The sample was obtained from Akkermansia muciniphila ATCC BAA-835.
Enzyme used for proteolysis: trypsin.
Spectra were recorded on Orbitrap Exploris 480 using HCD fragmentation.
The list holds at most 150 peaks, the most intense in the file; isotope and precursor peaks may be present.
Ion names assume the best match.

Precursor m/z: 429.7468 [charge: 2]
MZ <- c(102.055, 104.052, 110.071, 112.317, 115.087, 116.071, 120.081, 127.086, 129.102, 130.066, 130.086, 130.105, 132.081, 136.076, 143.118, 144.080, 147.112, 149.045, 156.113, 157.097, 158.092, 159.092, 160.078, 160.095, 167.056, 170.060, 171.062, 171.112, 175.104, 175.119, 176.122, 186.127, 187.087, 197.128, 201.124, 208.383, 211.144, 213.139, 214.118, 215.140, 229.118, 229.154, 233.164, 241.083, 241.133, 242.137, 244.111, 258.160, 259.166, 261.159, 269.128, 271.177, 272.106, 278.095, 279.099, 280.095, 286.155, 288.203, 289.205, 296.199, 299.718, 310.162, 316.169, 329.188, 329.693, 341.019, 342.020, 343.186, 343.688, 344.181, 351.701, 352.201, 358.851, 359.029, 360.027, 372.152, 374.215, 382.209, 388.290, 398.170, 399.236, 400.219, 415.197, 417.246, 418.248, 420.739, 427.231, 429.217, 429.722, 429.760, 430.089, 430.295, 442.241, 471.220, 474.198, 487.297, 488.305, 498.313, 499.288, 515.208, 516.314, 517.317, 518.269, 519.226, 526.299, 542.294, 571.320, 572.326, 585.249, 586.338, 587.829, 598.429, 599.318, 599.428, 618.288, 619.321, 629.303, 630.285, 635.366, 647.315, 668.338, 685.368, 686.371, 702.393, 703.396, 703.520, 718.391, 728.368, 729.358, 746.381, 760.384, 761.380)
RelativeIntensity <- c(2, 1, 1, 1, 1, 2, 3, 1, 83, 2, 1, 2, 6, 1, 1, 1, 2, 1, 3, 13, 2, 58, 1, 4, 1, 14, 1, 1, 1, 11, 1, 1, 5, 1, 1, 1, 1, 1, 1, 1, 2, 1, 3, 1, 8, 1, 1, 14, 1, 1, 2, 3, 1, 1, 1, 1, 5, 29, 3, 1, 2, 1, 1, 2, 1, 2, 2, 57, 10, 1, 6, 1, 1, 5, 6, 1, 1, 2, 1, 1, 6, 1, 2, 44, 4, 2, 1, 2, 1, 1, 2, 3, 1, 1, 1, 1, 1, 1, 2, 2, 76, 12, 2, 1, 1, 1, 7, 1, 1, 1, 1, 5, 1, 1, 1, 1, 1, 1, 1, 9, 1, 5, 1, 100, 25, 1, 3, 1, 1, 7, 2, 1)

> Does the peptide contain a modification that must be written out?
Modifications to report: none.

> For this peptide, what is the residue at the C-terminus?
R (arginine).

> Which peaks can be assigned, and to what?
175.119: y1 +R, 288.203: y2 +L, 417.246: y3 +E, 516.314: y4 +V, 702.393: y5 +W, 351.701: y5²⁺, 157.097: b2 +GV, 442.241: b4 +WV, 158.092: y1-NH3, 271.177: y2-NH3, 399.236: y3-H2O, 400.219: y3-NH3, 499.288: y4-NH3, 685.368: y5-NH3, 343.186: y5-NH3²⁺, 129.102: a2, 420.739: precursor-H2O²⁺, 201.124: int(VE-CO), 229.118: int(VE), 258.160: int(VW-CO), 286.155: int(VW), 415.197: int(WVE), 102.055: immonium E, 159.092: immonium W, 130.105: a2 isotope, 160.095: immonium W isotope, 176.122: y1 isotope, 259.166: int(VW-CO) isotope, 289.205: y2 isotope, 343.688: y5-NH3²⁺ isotope, 352.201: y5²⁺ isotope, 418.248: y3 isotope, 517.317: y4 isotope, 686.371: y5-NH3 isotope, 703.396: y5 isotope

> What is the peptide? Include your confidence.
GVWVELR
P(correct): 99%
Runners-up: nothing close

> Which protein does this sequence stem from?
Endonuclease/exonuclease/phosphatase (Amuc_1518, B2ULF2), residues 330 to 336.

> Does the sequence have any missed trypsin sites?
Missed sites: 0.

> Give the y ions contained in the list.
y1, y2, y3, y4 and y5.